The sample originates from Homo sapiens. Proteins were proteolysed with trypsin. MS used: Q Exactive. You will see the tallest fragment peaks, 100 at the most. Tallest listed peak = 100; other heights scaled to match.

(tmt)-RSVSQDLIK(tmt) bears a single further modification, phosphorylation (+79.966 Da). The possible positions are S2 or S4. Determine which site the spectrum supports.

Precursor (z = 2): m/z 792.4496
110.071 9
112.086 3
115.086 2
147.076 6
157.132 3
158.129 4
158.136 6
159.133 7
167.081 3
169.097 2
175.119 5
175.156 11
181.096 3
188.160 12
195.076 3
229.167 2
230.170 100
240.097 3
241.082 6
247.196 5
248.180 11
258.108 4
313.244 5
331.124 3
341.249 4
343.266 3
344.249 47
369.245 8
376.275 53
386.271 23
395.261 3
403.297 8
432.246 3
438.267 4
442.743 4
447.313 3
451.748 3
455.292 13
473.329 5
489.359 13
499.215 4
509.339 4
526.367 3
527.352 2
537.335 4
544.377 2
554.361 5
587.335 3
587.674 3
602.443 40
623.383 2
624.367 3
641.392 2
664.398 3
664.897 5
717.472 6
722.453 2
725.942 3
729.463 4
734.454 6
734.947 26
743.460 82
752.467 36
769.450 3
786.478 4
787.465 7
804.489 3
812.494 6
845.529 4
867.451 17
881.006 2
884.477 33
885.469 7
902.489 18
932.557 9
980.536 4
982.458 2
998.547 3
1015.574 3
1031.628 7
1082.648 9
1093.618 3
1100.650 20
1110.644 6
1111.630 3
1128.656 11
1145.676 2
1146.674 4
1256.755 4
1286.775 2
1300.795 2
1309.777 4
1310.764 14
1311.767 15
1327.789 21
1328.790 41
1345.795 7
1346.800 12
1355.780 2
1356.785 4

The modified residue is S2: (tmt)-RS(ph)VSQDLIK(tmt). With the modification on S2 there is a fit to y6 at 932.557 and y7 at 1031.628; with it on S4 there is not.

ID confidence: high, 98%
Interpreted peaks:
230.170 → tag ion
743.460 → precursor-H3PO4++
376.275 → y1
602.443 → y3
884.477 → b6-H3PO4
386.271 → b1
1100.650 → y8-H3PO4
489.359 → y2
455.292 → b2-H3PO4
932.557 → y6
1031.628 → y7
1110.644 → b8-H3PO4
717.472 → y4
554.361 → b3-H3PO4
442.743 → b6-H3PO4++
845.529 → y5
769.450 → b5-H3PO4
331.124 → internal SQD
112.086 → immonium R-NH3
641.392 → b4-H3PO4
982.458 → b6